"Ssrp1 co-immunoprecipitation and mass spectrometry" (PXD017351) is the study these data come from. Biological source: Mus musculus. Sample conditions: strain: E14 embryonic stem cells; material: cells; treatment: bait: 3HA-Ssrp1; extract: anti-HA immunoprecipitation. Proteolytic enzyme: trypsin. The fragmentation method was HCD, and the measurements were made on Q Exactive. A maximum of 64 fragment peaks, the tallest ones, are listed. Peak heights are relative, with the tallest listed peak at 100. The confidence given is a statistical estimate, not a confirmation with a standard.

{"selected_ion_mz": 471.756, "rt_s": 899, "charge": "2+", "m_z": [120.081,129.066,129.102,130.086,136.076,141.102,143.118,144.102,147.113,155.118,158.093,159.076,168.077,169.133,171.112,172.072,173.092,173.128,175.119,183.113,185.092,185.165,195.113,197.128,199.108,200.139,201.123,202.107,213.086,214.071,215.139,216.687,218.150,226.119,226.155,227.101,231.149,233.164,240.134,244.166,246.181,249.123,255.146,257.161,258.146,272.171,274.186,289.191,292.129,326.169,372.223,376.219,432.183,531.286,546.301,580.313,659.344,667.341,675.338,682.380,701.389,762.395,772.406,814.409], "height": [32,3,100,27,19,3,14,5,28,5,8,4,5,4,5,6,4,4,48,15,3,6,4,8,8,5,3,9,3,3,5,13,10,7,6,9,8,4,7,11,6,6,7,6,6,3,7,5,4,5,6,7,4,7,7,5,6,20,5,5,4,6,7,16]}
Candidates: {"KFSGFSAAK": 0.99}
Formula: C44H67N11O12
Explained intensity: 41%
Bond coverage: 6 of 8
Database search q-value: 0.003
Protein match: DNA ligase 3 (Lig3, P97386)
Residues: 226-234
Observed mass: 941.497 Da
Fragment matches: 120.08 [immonium F]; 129.10 [y1-H2O]; 130.09 [y1-NH3]; 147.11 [y1]; 200.14 [y2-H2O]; 201.12 [y2-NH3]; 218.15 [y2]; 292.13 [FSG internal]; 376.22 [y4]; 580.31 [y6]; 667.34 [y7]; 814.41 [y8]